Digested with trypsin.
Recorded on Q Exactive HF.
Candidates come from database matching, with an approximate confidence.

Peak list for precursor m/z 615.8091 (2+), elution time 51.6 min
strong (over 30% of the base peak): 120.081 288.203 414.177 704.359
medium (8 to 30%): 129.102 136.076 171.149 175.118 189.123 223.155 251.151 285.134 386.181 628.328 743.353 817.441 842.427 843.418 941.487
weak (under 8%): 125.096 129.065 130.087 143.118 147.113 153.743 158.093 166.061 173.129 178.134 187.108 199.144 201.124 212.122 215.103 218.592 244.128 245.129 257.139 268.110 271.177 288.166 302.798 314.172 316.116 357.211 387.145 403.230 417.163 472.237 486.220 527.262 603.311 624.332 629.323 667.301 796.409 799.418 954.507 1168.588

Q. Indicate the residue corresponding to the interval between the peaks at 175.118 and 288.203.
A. Delta = 113.085; match: leucine or isoleucine (L/I) (residue mass 113.084).

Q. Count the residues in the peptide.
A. Peptide length = 10 residues.

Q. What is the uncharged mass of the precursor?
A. The calculation (m/z − 1.00728) × 2 returns 1229.604 Da.

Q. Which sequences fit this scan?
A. {"[Acetyl]-SFHLTAEDIR": "99%"}

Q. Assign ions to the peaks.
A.
175.12: y1
288.20: y2
403.23: y3
603.31: y5
704.36: y6
817.44: y7
954.51: y8
414.18: b3
527.26: b4
158.09: y1-NH3
271.18: y2-NH3
386.18: a3
223.16: internal HL-CO
251.15: internal HL
257.14: internal FH-CO
285.13: internal FH
316.12: internal AED
417.16: internal TAED
120.08: imm F

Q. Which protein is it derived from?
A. Cyanovirin-N domain-containing protein (AFUA_1G02290, Q4WKJ1, Aspergillus fumigatus), residues 2 to 11 (shared; other genes: 1).